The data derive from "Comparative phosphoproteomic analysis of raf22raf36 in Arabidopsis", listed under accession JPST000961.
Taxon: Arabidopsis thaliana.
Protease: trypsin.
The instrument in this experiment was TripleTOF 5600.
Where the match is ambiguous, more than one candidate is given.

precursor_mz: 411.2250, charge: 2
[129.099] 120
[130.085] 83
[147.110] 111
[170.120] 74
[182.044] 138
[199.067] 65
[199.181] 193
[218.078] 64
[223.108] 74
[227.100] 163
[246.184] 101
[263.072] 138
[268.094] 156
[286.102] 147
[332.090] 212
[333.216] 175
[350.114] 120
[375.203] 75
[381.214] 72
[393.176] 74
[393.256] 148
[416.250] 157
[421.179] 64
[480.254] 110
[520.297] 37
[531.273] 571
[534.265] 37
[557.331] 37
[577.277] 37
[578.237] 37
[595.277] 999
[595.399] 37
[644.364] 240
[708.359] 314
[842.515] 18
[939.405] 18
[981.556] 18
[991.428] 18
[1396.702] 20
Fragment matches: 595.277 -> y(5); 708.359 -> y(6); 644.364 -> y(6)-64; 199.181 -> a(2); 333.216 -> y(3); 416.250 -> y(4)-64; 147.110 -> y(1); 480.254 -> y(4); 246.184 -> y(2); 130.085 -> y(1)-17
Possible sequences:
  LIDM[Oxidation]SVK [99%]
Calculated mass: 820.4364 Da
Precursor mass error: -1.2 ppm
Intensity explained: 47%
Backbone bonds with an ion: 6 of 6
Source protein: ATP synthase subunit delta, chloroplastic (ATPD, Q9SSS9)
Protein positions: 209-215
Species: Arabidopsis thaliana
Measured neutral mass: 820.435 Da
Residues whose order the peaks leave open: none